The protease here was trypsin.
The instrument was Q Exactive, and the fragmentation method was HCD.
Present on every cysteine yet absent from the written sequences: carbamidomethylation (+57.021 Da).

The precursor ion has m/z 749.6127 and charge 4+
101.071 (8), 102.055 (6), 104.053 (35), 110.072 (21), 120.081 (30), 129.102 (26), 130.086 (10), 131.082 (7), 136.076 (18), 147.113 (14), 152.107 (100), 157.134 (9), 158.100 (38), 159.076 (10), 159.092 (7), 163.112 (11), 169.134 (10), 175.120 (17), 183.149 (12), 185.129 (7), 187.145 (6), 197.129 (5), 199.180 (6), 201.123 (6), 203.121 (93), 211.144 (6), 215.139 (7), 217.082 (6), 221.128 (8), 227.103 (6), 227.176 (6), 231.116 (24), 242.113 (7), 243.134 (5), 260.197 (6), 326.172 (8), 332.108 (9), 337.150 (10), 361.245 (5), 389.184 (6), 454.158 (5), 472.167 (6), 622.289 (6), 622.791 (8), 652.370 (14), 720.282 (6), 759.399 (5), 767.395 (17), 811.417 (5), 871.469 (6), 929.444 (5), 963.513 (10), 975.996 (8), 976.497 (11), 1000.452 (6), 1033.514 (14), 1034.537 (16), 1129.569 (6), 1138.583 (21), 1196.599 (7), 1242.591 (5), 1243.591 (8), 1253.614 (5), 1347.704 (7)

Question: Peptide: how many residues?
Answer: Peptide length = 27 residues.

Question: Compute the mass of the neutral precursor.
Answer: 2994.422 Da, the result of (m/z minus 1.00728) times 4.

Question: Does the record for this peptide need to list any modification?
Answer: Yes, the peptide has crotonylation on K20.

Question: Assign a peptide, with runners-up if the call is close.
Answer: MVGTTDDPIDSLEHHAEIAK[Crotonyl]DGSFTIK (very high)

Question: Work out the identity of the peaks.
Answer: 147.113 [y1], 260.197 [y2], 361.245 [y3], 652.370 [y6], 767.395 [y7], 963.513 [y8], 1034.537 [y9], 1347.704 [y12], 811.417 [y14^2+], 975.996 [y17^2+], 1033.514 [y18^2+], 1138.583 [y20^2+], 759.399 [y20^3+], 1253.614 [y22^2+], 231.116 [b2], 389.184 [b4], 720.282 [b7], 129.102 [y1-H2O], 130.086 [y1-NH3], 1129.569 [y20-H2O^2+], 203.121 [a2], 131.082 [int. GT-CO], 157.134 [int. IA-CO], 159.076 [int. GT], 183.149 [int. PI-CO], 185.129 [int. IA], 187.145 [int. TI-CO], 197.129 [int. TI-H2O], 201.123 [int. SL], 211.144 [int. PI], 215.139 [int. TI], 217.082 [int. TD], 243.134 [int. LE], 326.172 [int. DPI], 332.108 [int. TDD], 102.055 [imm. E], 104.053 [imm. M], 110.072 [imm. H], 120.081 [imm. F], 976.497 [y17^2+ M+1]

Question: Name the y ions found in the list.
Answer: y1, y2, y3, y6, y7, y8, y9, y12, y14, y17, y18, y20 and y22.

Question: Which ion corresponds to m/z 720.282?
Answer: Assignment for m/z 720.282: b7, i.e. the first 7 residues (MVGTTDD), charge 1+.

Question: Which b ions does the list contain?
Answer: b2, b4 and b7.

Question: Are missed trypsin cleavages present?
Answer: None.